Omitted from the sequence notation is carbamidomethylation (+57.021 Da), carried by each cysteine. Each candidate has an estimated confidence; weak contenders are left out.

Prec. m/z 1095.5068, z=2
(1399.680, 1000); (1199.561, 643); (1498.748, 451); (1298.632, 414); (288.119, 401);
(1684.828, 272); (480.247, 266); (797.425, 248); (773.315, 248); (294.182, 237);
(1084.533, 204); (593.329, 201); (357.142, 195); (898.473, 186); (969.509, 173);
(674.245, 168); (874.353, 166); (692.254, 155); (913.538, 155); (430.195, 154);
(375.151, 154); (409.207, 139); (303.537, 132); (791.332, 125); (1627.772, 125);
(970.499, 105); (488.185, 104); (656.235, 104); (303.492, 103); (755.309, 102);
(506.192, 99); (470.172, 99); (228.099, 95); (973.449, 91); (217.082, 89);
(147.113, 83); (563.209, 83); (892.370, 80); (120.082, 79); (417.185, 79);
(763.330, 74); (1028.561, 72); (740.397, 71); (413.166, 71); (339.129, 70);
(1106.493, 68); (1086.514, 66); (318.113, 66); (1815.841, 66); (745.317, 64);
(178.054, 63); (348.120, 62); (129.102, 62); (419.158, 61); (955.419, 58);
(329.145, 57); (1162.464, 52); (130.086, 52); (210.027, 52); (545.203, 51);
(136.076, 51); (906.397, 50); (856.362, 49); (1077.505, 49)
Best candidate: GTSEMGEVTVDDATGFLADFK
Confidence: 99%
Matched intensity: 78%; Bonds covered: 17 of 20; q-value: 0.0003; Observed mass: 2188.999 Da; Residues the ladder does not order: G1-E4
Assignments:
y13: 1399.680
y11: 1199.561
y14: 1498.748
y12: 1298.632
int. DAT: 288.119
y16: 1684.828
y4: 480.247
y7: 797.425
b8-H2O: 773.315
y2: 294.182
y10: 1084.533
y5: 593.329
b4-H2O: 357.142
y8: 898.473
y9: 969.509
b7-H2O: 674.245
b9-H2O: 874.353
b7: 692.254
b4: 375.151
y3: 409.207
b8: 791.332
y15: 1627.772
b5-H2O: 488.185
b5: 506.192
b3-H2O: 228.099
int. SE: 217.082
y1: 147.113
b6: 563.209
b9: 892.370
imm(F): 120.082
a8: 763.330
y6: 740.397
precursor-H2O++: 1086.514
int. EMG: 318.113
y17: 1815.841
y1-H2O: 129.102
y1-NH3: 130.086
b6-H2O: 545.203

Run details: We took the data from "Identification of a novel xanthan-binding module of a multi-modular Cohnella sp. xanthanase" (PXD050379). The analysed material came from Cohnella sp. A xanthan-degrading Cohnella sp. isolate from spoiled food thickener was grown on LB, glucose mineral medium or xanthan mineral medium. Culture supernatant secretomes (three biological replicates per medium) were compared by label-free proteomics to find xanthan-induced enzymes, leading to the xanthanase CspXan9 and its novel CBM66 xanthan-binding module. Conditions of this sample: strain: 56 VKM B-36720; genome: JAZDQE000000000; material: culture supernatant (secretome); extract: in-gel tryptic digest. Proteins were digested with trypsin. Run on Q Exactive HF, fragmented with HCD.